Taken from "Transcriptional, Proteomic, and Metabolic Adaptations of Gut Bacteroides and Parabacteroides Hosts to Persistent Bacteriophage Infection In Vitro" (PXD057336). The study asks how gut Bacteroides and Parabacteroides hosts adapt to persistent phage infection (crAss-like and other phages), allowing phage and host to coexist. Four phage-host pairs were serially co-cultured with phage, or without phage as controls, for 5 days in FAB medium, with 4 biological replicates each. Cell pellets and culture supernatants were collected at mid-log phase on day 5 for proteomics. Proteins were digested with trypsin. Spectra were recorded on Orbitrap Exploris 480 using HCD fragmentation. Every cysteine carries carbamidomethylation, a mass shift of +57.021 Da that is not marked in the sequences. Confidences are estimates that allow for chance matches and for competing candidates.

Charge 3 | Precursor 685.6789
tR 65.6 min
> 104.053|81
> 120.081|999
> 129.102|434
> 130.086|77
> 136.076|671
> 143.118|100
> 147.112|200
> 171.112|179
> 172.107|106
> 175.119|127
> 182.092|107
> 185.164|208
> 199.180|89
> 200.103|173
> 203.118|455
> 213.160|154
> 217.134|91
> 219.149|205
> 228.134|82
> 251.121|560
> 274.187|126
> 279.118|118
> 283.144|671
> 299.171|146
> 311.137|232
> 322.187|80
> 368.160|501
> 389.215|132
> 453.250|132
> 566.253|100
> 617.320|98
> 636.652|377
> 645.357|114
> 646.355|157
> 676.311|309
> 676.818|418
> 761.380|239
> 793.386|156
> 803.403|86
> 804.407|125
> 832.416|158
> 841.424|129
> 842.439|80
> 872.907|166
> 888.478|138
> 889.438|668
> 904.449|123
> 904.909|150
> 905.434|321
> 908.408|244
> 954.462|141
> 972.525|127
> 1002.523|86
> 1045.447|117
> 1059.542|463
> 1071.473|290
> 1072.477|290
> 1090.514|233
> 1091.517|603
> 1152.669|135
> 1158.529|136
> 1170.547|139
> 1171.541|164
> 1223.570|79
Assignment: FPEYKEEMIDKELEVR
Probability correct: 0.90
PTMs: none
Theoretical neutral mass: 2054.0030 Da
Precursor error: +5.7 ppm
Matched intensity: 21%
Backbone bonds with an ion: 6 of 15
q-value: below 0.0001
Protein: Isoleucine--tRNA ligase (ileS, A0A6N2TT18)
Precursor neutral mass: 2054.015 Da
Order taken from the database: P2-E3, Y4-I9, D10-K11, E12-E14
Annotation:
104.053 → imm M
120.081 → imm F
136.076 → imm Y
175.119 → y1
217.134 → a2
274.187 → y2
636.652 → y15+++
645.357 → y5
832.416 → y13-H2O++
841.424 → y13++
888.478 → y7
Likely interfering peptide: FYGLGADGTVGANK (2+), giving y1 147.112, b2 311.137, b3 368.160, y4 389.215, y7 646.355, y8 761.380, y10 889.438, y11 1002.523, y12 1059.542, b13 1223.570